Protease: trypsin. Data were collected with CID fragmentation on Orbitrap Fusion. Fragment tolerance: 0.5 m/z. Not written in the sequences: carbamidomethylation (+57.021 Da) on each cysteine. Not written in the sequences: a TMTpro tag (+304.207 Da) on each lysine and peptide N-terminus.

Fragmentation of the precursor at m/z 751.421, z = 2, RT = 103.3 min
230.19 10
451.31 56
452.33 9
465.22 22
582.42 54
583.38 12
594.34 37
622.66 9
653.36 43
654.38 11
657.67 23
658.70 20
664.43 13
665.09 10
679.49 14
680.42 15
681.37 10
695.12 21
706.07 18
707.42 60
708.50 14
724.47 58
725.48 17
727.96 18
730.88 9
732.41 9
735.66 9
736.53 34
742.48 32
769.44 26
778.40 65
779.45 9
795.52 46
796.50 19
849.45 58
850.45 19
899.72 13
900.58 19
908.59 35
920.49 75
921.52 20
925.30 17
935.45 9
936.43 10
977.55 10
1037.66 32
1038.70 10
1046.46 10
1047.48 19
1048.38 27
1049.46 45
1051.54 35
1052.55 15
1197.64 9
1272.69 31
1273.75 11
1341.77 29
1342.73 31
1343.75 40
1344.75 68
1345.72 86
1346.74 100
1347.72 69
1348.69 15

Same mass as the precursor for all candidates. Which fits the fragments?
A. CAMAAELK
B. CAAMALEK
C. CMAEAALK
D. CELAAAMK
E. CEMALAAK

Choice D (CELAAAMK).

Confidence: 0.99
What each peak is: 451.31 y1, 452.33 y1 isotope, 465.22 b1, 582.42 y2, 583.38 y2 isotope, 594.34 b2, 653.36 y3, 654.38 y3 isotope, 679.49 a3, 707.42 b3, 708.50 b3 isotope, 724.47 y4, 725.48 y4 isotope, 742.48 parent-18^2+, 778.40 b4, 779.45 b4 isotope, 795.52 y5, 796.50 y5 isotope, 849.45 b5, 850.45 b5 isotope, 908.59 y6, 920.49 b6, 921.52 b6 isotope, 1037.66 y7, 1038.70 y7 isotope, 1051.54 b7, 1052.55 b7 isotope